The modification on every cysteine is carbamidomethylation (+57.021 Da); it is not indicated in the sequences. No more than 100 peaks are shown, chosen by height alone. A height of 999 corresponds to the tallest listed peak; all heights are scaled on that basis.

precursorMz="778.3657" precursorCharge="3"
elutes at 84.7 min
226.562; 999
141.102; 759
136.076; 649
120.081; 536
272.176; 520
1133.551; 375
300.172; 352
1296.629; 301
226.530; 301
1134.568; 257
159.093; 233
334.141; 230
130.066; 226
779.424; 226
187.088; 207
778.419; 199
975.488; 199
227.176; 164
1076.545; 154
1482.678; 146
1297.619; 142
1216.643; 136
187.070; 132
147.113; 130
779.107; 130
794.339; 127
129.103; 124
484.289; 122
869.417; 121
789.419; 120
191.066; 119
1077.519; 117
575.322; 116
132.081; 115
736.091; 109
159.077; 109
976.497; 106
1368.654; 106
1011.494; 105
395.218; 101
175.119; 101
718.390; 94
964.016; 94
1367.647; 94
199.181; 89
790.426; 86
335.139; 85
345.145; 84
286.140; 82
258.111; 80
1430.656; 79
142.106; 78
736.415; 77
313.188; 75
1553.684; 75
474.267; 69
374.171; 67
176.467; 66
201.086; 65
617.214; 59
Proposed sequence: LWEGFFADAYGTGEAAYHTVK [99%]
Chemical formula: C110H149N25O32
Mass error: -2.0 ppm
Explained intensity: 46%
Cleavages seen: 11 of 20
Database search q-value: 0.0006
From protein: Probable beta-glucosidase G (FOMPIDRAFT_281621, S8F7W2)
What each peak is: 136.08 is immonium Y | 120.08 is immonium F | 272.18 is a2 | 1133.55 is y11 | 300.17 is b2 | 1296.63 is y12 | 159.09 is immonium W | 334.14 is internal EGF | 975.49 is y9 | 1076.55 is y10 | 1482.68 is y14 | 187.07 is internal EG | 147.11 is y1 | 129.10 is y1-H2O | 484.29 is y4 | 789.42 is y7 | 159.08 is internal GT | 976.50 is y9 13C | 1368.65 is y13 13C | 395.22 is y7++ | 718.39 is y6 | 1367.65 is y13 | 790.43 is y7 13C | 201.09 is internal EA

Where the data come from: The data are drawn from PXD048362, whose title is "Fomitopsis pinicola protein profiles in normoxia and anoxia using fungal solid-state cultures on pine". Organism of origin: Fomitopsis pinicola. Protein digestion was performed with trypsin. Instrument for these spectra: Orbitrap Exploris 480.